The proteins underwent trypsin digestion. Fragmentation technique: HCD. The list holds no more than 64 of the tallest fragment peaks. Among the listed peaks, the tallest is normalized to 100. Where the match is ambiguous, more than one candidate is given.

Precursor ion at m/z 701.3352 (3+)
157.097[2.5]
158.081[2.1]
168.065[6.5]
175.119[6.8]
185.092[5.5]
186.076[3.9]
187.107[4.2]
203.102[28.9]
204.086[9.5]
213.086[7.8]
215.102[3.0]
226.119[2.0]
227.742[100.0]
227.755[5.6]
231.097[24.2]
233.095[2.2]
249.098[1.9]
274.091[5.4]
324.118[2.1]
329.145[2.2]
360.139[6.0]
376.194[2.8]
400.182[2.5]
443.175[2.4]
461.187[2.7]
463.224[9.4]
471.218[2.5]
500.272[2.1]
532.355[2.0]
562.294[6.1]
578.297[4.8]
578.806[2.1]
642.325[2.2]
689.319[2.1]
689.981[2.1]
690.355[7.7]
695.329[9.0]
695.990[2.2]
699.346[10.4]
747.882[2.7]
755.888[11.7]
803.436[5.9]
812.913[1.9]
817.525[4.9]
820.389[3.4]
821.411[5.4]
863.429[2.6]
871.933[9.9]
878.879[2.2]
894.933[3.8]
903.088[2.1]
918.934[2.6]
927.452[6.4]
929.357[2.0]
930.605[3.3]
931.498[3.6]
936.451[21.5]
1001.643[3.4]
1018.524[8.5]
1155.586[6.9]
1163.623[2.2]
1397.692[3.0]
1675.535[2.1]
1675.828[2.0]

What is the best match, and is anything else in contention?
{"TEETMLNQHSQLQVSSNR": "99%"}

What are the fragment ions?
175.119 (y1), 187.107 (internal-VS), 203.102 (a2), 213.086 (b2-H2O), 231.097 (b2), 233.095 (internal-TM), 360.139 (b3), 376.194 (y3), 443.175 (b4-H2O), 461.187 (b4), 463.224 (y4), 562.294 (y5), 578.297 (y10++), 642.325 (y11++), 690.355 (y6), 695.329 (p-H2O+++), 699.346 (y12++), 755.888 (y13++), 803.436 (y7), 820.389 (b14++), 821.411 (y14++), 871.933 (y15++), 927.452 (y16-H2O++), 931.498 (y8), 936.451 (y16++), 1018.524 (y9), 1155.586 (y10), 1397.692 (y12)

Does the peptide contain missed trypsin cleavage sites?
None.

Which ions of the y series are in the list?
y1, y3, y4, y5, y6, y7, y8, y9, y10, y11, y12, y13, y14, y15 and y16.

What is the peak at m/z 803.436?
Identity of m/z 803.436: y7 - the last 7 residues (LQVSSNR), charge 1+.

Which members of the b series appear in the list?
b2, b3, b4 and b14.